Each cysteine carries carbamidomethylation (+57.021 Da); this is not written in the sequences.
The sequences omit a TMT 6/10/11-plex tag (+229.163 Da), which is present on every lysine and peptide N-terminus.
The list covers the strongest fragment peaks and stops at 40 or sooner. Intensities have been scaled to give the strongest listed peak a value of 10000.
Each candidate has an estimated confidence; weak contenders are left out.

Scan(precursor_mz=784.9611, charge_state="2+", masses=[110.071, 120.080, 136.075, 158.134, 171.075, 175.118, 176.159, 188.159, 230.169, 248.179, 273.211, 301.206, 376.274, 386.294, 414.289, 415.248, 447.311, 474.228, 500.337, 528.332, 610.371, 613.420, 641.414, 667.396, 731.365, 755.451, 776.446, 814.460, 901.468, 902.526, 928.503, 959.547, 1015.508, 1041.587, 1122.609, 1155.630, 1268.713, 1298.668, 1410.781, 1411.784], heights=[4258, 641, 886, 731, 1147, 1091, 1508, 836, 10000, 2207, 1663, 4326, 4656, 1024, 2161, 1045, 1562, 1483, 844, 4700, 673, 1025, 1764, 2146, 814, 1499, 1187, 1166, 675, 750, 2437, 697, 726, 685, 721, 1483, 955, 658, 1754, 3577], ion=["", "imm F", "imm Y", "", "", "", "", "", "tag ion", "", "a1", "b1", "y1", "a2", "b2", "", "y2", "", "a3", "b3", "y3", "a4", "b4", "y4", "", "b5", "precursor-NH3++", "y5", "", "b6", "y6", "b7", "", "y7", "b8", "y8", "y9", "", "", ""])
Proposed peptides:
1) AININFGYAK (confidence 0.99)
Mods: only the fixed ones; Elemental formula: C68[13C]8H119N15[15N]2O18; Intensity explained: 69%; Source protein: Probable glutamine--tRNA ligase (NEMVEDRAFT_v1g167786, A7S8N2); Protein's organism: Nematostella vectensis; Observed mass: 1567.908 Da

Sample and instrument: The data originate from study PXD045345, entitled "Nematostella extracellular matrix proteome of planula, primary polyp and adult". This sample is of Nematostella vectensis origin. Sample conditions: material: decellularized mesoglea (extracellular matrix). Digestion was done with trypsin. Instrument: Q Exactive.